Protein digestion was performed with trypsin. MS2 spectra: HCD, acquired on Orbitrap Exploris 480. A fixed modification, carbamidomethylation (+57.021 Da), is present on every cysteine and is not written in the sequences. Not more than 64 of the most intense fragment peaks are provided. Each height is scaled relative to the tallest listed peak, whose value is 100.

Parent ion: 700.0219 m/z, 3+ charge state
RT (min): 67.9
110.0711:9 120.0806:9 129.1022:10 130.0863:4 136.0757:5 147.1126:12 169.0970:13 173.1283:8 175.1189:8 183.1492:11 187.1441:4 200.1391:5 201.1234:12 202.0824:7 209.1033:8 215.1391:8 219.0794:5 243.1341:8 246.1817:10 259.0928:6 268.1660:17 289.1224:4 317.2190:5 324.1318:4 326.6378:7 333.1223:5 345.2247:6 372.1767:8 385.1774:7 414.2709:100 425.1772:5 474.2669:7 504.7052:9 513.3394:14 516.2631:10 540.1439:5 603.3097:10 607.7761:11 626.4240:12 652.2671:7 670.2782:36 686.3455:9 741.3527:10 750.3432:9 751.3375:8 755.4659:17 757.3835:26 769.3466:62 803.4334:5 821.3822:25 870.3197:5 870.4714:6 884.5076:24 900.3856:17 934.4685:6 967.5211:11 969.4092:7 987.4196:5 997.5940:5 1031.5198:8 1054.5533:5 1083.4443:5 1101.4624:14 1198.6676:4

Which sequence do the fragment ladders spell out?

The precursor ion (m/z 700.0219, charge 3+) has a neutral mass of 2097.044 Da.

Series: y; read from: C-terminus; start: water plus a proton (19.018):
y1 147.1126: +128.0948 = K
y2 246.1817: +99.0691 = V
y3 317.2190: +71.0373 = A
y4 414.2709: +97.0519 = P
y5 513.3394: +99.0685 = V
y6 626.4240: +113.0846 = L/I
y7 755.4659: +129.0419 = E
y8 884.5076: +129.0417 = E
y9 997.5940: +113.0864 = L/I
y11 1198.6676: +201.0736 = a gap that fits N + S (order open)
Delta mass, final y ion to intact peptide (MH+): 899.38 = a gap (residues unknown)

The b ladder begins at 1.007 (a proton) and is read from the N-terminus:
b2 209.1033: +208.0960 = a gap that fits A + H (order open)
b3 324.1318: +115.0285 = D
b4 425.1772: +101.0454 = T
b? 670.2782: +245.1010 = a gap that fits M + N (order open)
b? 769.3466: +99.0684 = V
b? 900.3856: +131.0390 = M
b? 987.4196: +87.0340 = S
b? 1101.4624: +114.0428 = N

Partial sequence: [208.0960]DT[245.1010]VMSNLEELVPAVK. L = Leu or Ile.

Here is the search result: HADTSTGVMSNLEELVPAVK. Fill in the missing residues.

- HA: calculated 208.096, observed 208.0960
- STG: calculated 245.101, observed 245.1010
Whole peptide: calculated 2097.041 Da, measured 2097.044.

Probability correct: 99%
Matched peaks: 110.07 [imm. H] | 129.10 [y1-H2O] | 130.09 [y1-NH3] | 147.11 [y1] | 169.10 [PA internal] | 202.08 [SN internal] | 209.10 [b2] | 215.14 [LE-CO internal] | 219.08 [MS internal] | 243.13 [LE internal] | 246.18 [y2] | 259.09 [EE internal] | 268.17 [VPA internal] | 317.22 [y3] | 324.13 [b3] | 326.64 [b7-H2O 2+] | 333.12 [MSN internal] | 372.18 [LEE internal] | 385.18 [b8 2+] | 414.27 [y4] | 425.18 [b4] | 513.34 [y5] | 607.78 [b12 2+] | 626.42 [y6] | 652.27 [b7-H2O] | 670.28 [b7] | 741.35 [a8] | 751.34 [b8-H2O] | 755.47 [y7] | 769.35 [b8] | 884.51 [y8] | 900.39 [b9] | 969.41 [b10-H2O] | 987.42 [b10] | 997.59 [y9] | 1083.44 [b11-H2O] | 1101.46 [b11] | 1198.67 [y11]